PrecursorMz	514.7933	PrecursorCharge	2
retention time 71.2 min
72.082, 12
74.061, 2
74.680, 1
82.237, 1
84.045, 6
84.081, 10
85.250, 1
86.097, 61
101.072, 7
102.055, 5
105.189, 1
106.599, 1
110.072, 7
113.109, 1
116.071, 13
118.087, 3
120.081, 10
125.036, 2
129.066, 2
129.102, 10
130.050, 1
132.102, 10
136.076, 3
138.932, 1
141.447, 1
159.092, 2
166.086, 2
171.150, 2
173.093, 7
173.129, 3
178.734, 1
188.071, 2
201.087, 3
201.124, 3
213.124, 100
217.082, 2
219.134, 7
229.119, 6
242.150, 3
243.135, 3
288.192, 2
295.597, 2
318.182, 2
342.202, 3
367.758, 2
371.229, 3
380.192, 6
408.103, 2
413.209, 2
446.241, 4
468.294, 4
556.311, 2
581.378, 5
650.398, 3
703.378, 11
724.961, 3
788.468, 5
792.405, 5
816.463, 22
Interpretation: KELQGFIPP 0.98
PTMs: none; Precursor error: +1.8 ppm; Intensity explained: 66%; Backbone bonds with an ion: 5 of 8; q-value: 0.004; Source protein: Circadian-associated transcriptional repressor (CIART, Q8N365); Residues: 124-132; Taxon: Homo sapiens; Order taken from the database: K1-L3, Q4-G5
Peak labels: 116.07 y(1) | 213.12 y(2) | 371.23 b(3) | 556.31 b(5) | 703.38 b(6) | 816.46 b(7) | 788.47 a(7) | 242.15 int LQ | 243.14 int EL | 318.18 int GFI | 446.24 int LQGF | 84.05 E-H2O immonium | 84.08 K-NH3 immonium | 86.10 L/I immonium | 101.07 Q immonium | 102.06 E immonium | 120.08 F immonium

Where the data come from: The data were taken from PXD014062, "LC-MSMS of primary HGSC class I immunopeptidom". The sample analysed here came from Homo sapiens. The sample: material: ovarian tumor tissue; clinical group: high-grade serous ovarian carcinoma; extract: MHC class I immunoprecipitated peptides (W6/32). Prep note: protease digestion skipped. Data were collected on Q Exactive HF.